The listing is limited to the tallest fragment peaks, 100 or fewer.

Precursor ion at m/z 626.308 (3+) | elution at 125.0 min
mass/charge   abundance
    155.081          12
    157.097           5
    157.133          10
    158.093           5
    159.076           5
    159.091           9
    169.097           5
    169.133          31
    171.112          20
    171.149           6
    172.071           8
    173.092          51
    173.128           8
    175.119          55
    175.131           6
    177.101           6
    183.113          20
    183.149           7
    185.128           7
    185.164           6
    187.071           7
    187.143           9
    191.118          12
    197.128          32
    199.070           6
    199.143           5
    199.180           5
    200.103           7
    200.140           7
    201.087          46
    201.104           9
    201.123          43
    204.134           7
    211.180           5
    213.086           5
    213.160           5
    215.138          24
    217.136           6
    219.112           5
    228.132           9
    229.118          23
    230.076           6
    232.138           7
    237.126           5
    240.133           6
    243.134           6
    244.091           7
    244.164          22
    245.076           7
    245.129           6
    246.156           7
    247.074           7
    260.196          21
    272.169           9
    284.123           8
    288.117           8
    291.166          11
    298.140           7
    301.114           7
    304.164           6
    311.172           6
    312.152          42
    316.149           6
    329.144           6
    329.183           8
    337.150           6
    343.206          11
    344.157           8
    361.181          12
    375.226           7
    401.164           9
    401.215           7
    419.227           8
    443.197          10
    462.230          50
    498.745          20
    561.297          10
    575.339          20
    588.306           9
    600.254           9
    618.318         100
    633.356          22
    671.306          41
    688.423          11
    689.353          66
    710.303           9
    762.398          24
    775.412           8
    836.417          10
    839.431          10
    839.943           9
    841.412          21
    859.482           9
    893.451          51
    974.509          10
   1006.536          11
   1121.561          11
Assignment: AEPVDMLDLGFAGVTGER - 99%
Elemental formula: C81H129N21O28S | Calculated mass: 1875.9037 Da
Labelled peaks:
m/z 175.12: y1
m/z 304.16: y2
m/z 361.18: y3
m/z 462.23: y4
m/z 561.30: y5
m/z 618.32: y6
m/z 689.35: y7
m/z 836.42: y8
m/z 893.45: y9
m/z 1006.54: y10
m/z 1121.56: y11
m/z 201.09: b2
m/z 298.14: b3
m/z 158.09: y1-NH3
m/z 344.16: y3-NH3
m/z 173.09: a2
m/z 228.13: internal AGV
m/z 288.12: internal TGE
m/z 312.15: internal PVD
m/z 329.18: internal AGVT
m/z 443.20: internal PVDM
m/z 671.31: internal PVDMLD

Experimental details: Species in the dataset: Alteromonas macleodii and Ruegeria pomeroyi DSS-3. Sample details: strain: DSS-3; material: cells; medium: acetate. The digest was prepared with trypsin. Data were collected on Orbitrap Fusion.